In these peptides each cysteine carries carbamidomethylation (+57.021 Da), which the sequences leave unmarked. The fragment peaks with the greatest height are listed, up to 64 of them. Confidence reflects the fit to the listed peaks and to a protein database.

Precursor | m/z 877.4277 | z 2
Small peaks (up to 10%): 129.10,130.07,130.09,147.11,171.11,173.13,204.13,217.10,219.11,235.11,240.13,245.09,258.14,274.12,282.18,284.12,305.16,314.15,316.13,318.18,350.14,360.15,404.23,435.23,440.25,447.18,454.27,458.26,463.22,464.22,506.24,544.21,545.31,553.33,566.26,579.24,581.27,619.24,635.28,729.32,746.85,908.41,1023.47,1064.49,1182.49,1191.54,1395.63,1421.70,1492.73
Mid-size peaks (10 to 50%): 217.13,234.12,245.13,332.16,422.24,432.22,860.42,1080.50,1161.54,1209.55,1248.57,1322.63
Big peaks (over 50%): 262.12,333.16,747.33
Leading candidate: NFAVIEGYIPADMEGK
Certainty: 99%
Alternative assignments: nothing close
Modified residues: none
Chemical formula: C79H120N18O25S
Calculated mass: 1752.8393 Da
Share of listed intensity explained: 73%
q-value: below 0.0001
From protein: A-type ATP synthase subunit I (atpI, A0A060HN12)
Location: 293-308
Order taken from the database: N1-F2, P10-A11, M13-E14
Fragment matches: 147.11 = y1; 204.13 = y2; 464.22 = y4; 579.24 = y5; 747.33 = y7; 860.42 = y8; 1023.47 = y9; 1080.50 = y10; 1209.55 = y11; 1322.63 = y12; 1492.73 = y14; 262.12 = b2; 333.16 = b3; 432.22 = b4; 545.31 = b5; 129.10 = y1-H2O; 130.09 = y1-NH3; 447.18 = y4-NH3; 729.32 = y7-H2O; 1191.54 = y11-H2O; 245.09 = b2-NH3; 316.13 = b3-NH3; 234.12 = a2; 305.16 = a3; 404.23 = a4; 171.11 = int AV; 219.11 = int FA; 282.18 = int IPA; 284.12 = int PAD; 318.18 = int FAV; 350.14 = int EGY; 463.22 = int IEGY; 544.21 = int PADME

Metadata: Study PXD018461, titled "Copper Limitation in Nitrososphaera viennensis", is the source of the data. Organism(s): Nitrososphaera viennensis EN76. Sample conditions: strain: EN76; material: cells; treatment: copper limitation (TETA chelator); time: 13 days; extract: TRIzol protein extract. Protease for the digest: trypsin. MS/MS acquired on Q Exactive Plus. The software merged each recognised isotope cluster into one peak at charge 1.